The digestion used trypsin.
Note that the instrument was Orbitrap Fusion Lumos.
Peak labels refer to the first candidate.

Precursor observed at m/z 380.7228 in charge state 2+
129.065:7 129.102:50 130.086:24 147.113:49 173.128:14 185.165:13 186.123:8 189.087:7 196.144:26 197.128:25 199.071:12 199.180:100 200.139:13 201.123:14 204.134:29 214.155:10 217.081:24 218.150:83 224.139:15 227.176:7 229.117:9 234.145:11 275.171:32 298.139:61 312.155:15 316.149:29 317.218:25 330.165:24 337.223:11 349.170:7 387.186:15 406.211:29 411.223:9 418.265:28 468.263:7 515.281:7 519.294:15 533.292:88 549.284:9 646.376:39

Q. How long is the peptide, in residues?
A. Residues: 7.

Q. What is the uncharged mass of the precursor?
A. The expression (m/z − 1.00728) × 2 evaluates to 759.431 Da.

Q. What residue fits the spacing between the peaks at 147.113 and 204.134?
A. It works out to 57.021, which fits glycine (G) (residue mass 57.021).

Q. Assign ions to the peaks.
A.
mz,ion
147.113,y1 +K
204.134,y2 +G
275.171,y3 +A
406.211,y4 +M
519.294,y5 +I
129.102,y1-18
130.086,y1-17
186.123,y2-18
224.139,b2-18
337.223,b3-18
468.263,b4-18
214.155,a2

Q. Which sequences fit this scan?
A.
- QIIMAGK, 99%
Probable second peptide in the scan: LIDTVAK (2+, m/z 380.23): y2 218.150, b2 227.176, y3 317.218, y4 418.265, y5 533.292, y6 646.376